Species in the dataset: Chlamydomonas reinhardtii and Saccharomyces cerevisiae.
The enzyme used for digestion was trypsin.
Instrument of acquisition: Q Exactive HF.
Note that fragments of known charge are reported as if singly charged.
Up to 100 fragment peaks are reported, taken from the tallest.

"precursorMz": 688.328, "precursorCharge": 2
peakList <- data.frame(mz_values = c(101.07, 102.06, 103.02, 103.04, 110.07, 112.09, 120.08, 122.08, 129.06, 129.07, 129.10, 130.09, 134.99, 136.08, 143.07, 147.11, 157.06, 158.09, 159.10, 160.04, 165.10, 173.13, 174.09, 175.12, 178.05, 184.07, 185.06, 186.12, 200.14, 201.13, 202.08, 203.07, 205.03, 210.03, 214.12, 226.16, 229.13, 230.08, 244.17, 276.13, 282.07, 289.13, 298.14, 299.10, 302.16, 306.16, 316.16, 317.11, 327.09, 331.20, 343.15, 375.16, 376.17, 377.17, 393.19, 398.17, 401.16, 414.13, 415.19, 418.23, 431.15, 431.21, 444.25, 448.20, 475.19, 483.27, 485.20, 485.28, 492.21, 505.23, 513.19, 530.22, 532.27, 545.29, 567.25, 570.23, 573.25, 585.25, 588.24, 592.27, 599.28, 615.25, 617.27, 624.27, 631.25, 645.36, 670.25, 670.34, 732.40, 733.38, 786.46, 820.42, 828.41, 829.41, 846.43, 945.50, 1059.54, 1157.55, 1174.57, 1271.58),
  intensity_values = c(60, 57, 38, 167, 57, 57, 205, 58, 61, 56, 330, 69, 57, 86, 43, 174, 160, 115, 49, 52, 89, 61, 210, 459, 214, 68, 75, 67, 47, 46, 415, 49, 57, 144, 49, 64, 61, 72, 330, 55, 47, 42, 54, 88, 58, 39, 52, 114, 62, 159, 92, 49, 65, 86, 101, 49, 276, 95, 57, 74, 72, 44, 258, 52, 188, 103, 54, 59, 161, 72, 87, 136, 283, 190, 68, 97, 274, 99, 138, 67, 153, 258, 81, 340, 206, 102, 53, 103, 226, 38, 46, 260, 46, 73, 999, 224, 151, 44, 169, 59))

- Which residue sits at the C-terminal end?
  It is lysine (K).

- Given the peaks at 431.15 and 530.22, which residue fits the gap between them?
  Taking the difference yields 99.07, in agreement with valine (V), residue mass 99.07.

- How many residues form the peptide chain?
  13 amino acid residues.

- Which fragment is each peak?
  y(1)+ 147.11 | y(2)+ 244.17 | y(3)+ 331.20 | y(4)+ 418.23 | y(5)+ 532.27 | y(6)+ 645.36 | y(7)+ 732.40 | y(8)+ 846.43 | y(9)+ 945.50 | y(10)+ 1059.54 | y(11)+ 1174.57 | b(2)+ 202.08 | b(3)+ 317.11 | b(4)+ 431.15 | b(5)+ 530.22 | y(1)-H2O+ 129.10 | y(1)-NH3+ 130.09 | y(2)-H2O+ 226.16 | y(8)-H2O+ 828.41 | y(8)-NH3+ 829.41 | y(11)-NH3+ 1157.55 | b(2)-H2O+ 184.07 | b(2)-NH3+ 185.06 | b(3)-H2O+ 299.10 | b(4)-NH3+ 414.13 | b(5)-NH3+ 513.19 | a(2)+ 174.09

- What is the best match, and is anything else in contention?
  NSDNVNSLNSSPK
Assignment confidence: 0.99
Not ruled out: none found

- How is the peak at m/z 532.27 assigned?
  The peak at m/z 532.27 belongs to y(5)+, i.e. the last 5 residues (NSSPK), charge 1+.

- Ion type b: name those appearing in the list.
  b2, b3, b4 and b5.

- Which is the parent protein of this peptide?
  Inhibitory regulator protein IRA2 (IRA2, P19158, Saccharomyces cerevisiae), residues 918 to 930.

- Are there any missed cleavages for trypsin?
  None present.